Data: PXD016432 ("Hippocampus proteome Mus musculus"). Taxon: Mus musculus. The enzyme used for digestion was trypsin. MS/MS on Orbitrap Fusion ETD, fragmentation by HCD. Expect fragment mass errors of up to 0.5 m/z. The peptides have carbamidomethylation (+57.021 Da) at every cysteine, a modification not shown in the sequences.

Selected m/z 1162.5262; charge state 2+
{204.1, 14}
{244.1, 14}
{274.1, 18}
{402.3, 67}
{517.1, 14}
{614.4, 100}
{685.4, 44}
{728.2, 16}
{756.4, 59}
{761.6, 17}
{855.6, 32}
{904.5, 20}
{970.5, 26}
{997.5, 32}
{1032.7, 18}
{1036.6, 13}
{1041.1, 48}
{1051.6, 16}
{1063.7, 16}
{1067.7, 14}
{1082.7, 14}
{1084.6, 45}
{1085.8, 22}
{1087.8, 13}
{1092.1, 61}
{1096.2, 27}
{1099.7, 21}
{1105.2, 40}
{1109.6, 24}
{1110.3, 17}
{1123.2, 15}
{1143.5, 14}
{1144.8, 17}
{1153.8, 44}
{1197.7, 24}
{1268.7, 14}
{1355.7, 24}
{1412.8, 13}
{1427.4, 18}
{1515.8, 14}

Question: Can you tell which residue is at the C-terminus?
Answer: K (lysine).

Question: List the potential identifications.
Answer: DQSGEYECSALNDVAAPDVRK (99%)

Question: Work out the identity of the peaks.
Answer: 614.4 [y5], 402.3 [y3], 756.4 [y7], 1041.1 [y19²⁺], 1084.6 [y10], 1153.8 [prec-H2O²⁺], 685.4 [y6], 1105.2 [y20²⁺], 997.5 [y18²⁺], 855.6 [y8], 1096.2 [y20-H2O²⁺], 970.5 [y9], 1355.7 [y13], 1197.7 [y11], 1085.8 [y10 M+1], 904.5 [y16²⁺], 244.1 [b2], 517.1 [b5], 1268.7 [y12], 1515.8 [y14]

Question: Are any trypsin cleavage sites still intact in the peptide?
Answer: The peptide has 1, after R20.

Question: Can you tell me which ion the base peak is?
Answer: m/z 614.4 is identified as y5, representing the last 5 residues (PDVRK), charge 1+.

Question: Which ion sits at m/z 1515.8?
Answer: The signal at m/z 1515.8 is annotated y14: the last 14 residues (CSALNDVAAPDVRK), charge 1+.

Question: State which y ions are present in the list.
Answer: y3, y5, y6, y7, y8, y9, y10, y11, y12, y13, y14, y16, y18, y19 and y20.